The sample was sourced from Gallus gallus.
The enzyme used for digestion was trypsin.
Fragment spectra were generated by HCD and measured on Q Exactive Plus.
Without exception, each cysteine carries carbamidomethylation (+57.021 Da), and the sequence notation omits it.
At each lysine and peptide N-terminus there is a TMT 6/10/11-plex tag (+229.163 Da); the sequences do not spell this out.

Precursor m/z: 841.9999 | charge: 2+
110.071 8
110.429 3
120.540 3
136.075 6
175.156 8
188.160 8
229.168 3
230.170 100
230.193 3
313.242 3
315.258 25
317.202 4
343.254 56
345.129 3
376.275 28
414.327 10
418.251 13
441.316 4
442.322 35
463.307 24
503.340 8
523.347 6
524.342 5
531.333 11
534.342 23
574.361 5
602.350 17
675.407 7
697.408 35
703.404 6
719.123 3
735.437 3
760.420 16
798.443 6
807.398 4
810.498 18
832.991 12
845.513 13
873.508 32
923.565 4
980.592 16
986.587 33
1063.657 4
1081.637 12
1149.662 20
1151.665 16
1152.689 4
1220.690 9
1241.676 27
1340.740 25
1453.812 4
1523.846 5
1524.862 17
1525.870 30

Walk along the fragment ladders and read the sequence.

Converting the precursor at m/z 841.9999 (2+) to neutral mass gives 1681.985 Da.

The y ladder begins at 19.018 (water plus a proton) and is read from the C-terminus:
y1 376.275: +357.257 = K(+229.16)
y2 463.307: +87.032 = S
y3 534.342: +71.035 = A
y4 697.408: +163.066 = Y
y5 810.498: +113.090 = L/I
y6 923.565: +113.067 = L/I
y7 980.592: +57.027 = G
y8 1081.637: +101.045 = T
y9 1241.676: +160.039 = C(+57.02)
y10 1340.740: +99.064 = V
End of the y ladder to MH+: 342.25 = L/I with the terminal +229.16

b-ion series, N-terminus onward, starting at 1.007 (a proton):
b1 343.254: +342.247 = L/I with the terminal +229.16
b2 442.322: +99.068 = V
b3 602.350: +160.028 = C(+57.02)
b4 703.404: +101.054 = T
b5 760.420: +57.016 = G
b6 873.508: +113.088 = L/I
b7 986.587: +113.079 = L/I
b8 1149.662: +163.075 = Y
b9 1220.690: +71.028 = A
From the end of the b ladder to the whole peptide (MH+, less water): 444.29 = maybe K(+229.16) + S; order not shown

Peptide match LVCTGLIYASK; calc. mass 1681.984 Da. Telling L from I takes more than these masses.

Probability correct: 99%
Explained peaks: y1+ 376.275, y2+ 463.307, y3+ 534.342, y4+ 697.408, y5+ 810.498, y6+ 923.565, y7+ 980.592, y8+ 1081.637, y9+ 1241.676, y10+ 1340.740, b1+ 343.254, b2+ 442.322, b3+ 602.350, b4+ 703.404, b5+ 760.420, b6+ 873.508, b7+ 986.587, b8+ 1149.662, b9+ 1220.690, a1+ 315.258, a2+ 414.327, a3+ 574.361, a4+ 675.407, a6+ 845.513, p-H2O++ 832.991, immonium Y 136.075, intact tag 230.170